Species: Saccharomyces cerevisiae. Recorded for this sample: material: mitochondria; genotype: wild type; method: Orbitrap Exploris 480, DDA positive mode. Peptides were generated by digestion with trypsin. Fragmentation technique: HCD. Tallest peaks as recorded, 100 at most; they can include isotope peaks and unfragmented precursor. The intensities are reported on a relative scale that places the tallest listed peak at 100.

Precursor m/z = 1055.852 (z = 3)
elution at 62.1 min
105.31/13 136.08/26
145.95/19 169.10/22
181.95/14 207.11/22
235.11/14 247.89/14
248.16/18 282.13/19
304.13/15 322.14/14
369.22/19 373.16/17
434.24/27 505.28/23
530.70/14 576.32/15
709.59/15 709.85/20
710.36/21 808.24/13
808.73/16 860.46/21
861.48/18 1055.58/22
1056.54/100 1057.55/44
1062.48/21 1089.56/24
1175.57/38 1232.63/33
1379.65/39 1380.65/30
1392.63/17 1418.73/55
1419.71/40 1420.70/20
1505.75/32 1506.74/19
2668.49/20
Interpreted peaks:
136.08,immonium Y
169.10,PA internal
207.11,a2
235.11,b2
248.16,y2
304.13,b3-H2O
322.14,b3
369.22,PALS internal
434.24,y3
505.28,y4
576.32,y5
709.85,y13 2+
710.36,y13 2+ isotope
860.46,y8
1062.48,b9
1089.56,y10
1175.57,b10
1379.65,b12
1380.65,b12 isotope
1418.73,y13
1505.75,y14
First choice: YASYPEHTIIGM[+15.9949]PALSPTMTQGNLAAWTK
Confidence: high, 90%
Could also be: none in contention
Modified residues: oxidation on M12
Chemical formula: C142H217N35O43S2
Cleavages seen: 13 of 28
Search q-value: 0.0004
Protein: Dihydrolipoyllysine-residue acetyltransferase component of pyruvate dehydrogenase complex, mitochondrial (LAT1, P12695)
Location: 28-56
Neutral mass: 3164.534 Da
Cleavage: one end was not made by the enzyme
Order not shown by the fragments: Y1-A2, Y4-I9, G11-M12, P13-L15, P17-M19, T20-Q21, G22-L24, T28-K29